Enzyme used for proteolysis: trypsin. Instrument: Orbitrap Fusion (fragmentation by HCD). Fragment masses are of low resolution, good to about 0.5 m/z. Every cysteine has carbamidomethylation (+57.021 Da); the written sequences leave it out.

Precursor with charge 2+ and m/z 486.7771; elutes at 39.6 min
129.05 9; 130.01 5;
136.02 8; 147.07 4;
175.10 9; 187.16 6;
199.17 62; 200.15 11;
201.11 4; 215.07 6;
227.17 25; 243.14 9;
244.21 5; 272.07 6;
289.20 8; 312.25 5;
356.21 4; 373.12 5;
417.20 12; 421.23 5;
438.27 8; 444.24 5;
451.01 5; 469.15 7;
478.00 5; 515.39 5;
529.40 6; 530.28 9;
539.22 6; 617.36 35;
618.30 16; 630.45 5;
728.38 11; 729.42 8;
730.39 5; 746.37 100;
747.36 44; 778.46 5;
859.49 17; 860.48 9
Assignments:
- y1 +R, 175.10
- y2 +N, 289.20
- y3 +Q, 417.20
- y4 +L, 530.28
- y5 +S, 617.36
- y6 +E, 746.37
- y7 +L, 859.49
- b2 +LL, 227.17
- b3 +E, 356.21
- y2-NH3, 272.07
- y6-H2O, 728.38
- y7-H2O++, 421.23
- a2, 199.17
- y5 isotope, 618.30
- y6 isotope, 747.36
- y7 isotope, 860.48
Candidate sequences: {"LLESLQNR": "high"}
Elemental formula: C41H73N13O14 | Precursor mass error: -0.4 ppm | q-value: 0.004 | Observed mass: 971.540 Da | Order not fixed by the main ion series: none